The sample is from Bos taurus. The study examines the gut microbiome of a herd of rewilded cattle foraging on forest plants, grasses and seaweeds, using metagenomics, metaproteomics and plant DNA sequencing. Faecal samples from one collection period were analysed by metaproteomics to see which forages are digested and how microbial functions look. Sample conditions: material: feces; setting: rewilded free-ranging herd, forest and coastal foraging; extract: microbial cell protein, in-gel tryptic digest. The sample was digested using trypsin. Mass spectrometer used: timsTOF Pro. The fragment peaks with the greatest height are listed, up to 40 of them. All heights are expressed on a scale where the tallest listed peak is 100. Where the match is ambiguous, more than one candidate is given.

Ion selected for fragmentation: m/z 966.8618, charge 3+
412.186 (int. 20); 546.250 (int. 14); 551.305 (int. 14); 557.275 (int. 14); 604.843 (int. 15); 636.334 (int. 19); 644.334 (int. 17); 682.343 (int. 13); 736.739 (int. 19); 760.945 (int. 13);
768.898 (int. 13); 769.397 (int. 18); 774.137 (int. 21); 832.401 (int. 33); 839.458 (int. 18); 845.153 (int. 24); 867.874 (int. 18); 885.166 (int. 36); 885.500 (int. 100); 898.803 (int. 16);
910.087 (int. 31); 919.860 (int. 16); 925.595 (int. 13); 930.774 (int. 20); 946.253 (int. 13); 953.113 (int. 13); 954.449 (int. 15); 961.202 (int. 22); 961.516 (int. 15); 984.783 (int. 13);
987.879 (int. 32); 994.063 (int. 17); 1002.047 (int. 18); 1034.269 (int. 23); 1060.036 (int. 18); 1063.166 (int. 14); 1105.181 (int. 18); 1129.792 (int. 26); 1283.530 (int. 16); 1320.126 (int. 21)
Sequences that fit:
- SGTPTLQDLFFTARPGELLAVVGPVGAGK (confidence 60%)
Peak annotations:
- 885.166: y26^3
- 885.500: y26^3 isotope
- 961.202: prec-NH3^3